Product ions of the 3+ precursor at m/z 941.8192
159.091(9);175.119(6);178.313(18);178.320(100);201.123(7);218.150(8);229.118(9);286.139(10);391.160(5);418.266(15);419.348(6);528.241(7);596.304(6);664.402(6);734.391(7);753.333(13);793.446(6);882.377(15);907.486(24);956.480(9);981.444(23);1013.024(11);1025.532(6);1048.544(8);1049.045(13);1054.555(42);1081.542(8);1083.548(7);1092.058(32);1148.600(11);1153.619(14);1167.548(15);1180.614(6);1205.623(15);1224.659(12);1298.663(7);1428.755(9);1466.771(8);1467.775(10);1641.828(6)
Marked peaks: 218.150: y(2), 418.266: y(4), 664.402: y(6), 793.446: y(7), 907.486: y(8), 1054.555: y(9), 1153.619: y(10), 1224.659: y(11), 1428.755: y(13), 956.480: y(17)^2, 1013.024: y(18)^2, 1048.544: y(19)^2, 1092.058: y(20)^2, 1148.600: y(21)^2, 1205.623: y(22)^2, 229.118: b(2), 286.139: b(3), 528.241: b(5), 1083.548: y(20)-NH3^2, 201.123: a(2), 391.160: int. FNE, 1049.045: y(19)^2 13C
Best match: LDGQNLSAIRDPDGFAVFNEFVSLAK (confidence 99%)
Modified residues: none
Precursor error: +4.2 ppm
Matched intensity: 51%
Cleavages seen: 17 of 25
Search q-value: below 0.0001
Order not fixed by the main ion series: L1-D2, R10-D13, G14-F15, F21-V22, S23-L24, A25-K26

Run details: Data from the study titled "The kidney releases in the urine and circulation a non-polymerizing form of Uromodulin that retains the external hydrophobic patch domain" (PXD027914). The peptides result from digestion with trypsin. These are HCD spectra.